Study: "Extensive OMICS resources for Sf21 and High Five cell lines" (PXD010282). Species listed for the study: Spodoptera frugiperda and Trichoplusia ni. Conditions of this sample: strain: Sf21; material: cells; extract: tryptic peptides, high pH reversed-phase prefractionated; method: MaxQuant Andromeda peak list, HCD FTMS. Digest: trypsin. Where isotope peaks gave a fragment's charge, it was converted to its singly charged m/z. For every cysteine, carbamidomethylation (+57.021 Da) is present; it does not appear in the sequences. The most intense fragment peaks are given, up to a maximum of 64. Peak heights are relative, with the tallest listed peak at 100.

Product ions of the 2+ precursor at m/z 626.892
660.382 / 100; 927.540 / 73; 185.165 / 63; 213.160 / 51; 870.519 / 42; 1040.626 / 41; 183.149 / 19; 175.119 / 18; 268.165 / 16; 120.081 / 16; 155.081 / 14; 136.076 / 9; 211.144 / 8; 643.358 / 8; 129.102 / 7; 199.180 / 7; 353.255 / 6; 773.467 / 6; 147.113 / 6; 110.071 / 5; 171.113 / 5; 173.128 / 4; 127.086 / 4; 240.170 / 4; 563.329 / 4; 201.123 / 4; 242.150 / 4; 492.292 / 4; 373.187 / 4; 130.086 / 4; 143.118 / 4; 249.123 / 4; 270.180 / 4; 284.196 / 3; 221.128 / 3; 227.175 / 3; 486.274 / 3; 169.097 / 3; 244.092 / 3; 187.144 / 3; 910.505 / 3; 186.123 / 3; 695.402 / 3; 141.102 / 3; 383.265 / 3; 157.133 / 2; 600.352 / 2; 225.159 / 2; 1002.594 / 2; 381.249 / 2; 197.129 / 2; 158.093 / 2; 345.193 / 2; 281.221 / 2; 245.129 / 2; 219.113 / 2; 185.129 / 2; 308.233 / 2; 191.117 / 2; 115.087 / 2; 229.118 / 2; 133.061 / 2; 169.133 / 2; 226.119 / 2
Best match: VLLGPLPAGFLR (99%)
Calculated monoisotopic mass: 1251.7703 Da | Explained intensity: 83% | Bonds covered: 8 of 11 | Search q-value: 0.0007 | Stretches of unproven order: V1-L2, G9-L11
Fragment matches: 175.119 y1, 492.292 y4, 563.329 y5, 660.382 y6, 773.467 y7, 870.519 y8, 927.540 y9, 1040.626 y10, 213.160 b2, 383.265 b4, 158.093 y1-NH3, 643.358 y6-NH3, 308.233 b3-H2O, 185.165 a2, 127.086 internal GP-CO, 141.102 internal PA-CO, 143.118 internal LG-CO, 155.081 internal GP, 169.097 internal PA, 171.113 internal LG, 183.149 internal PL-CO, 199.180 internal LL-CO, 211.144 internal PL, 226.119 internal PAG, 227.175 internal LL, 268.165 internal LGP, 284.196 internal LLG, 373.187 internal PAGF, 381.249 internal LLGP, 486.274 internal PAGFL, 120.081 Imm-F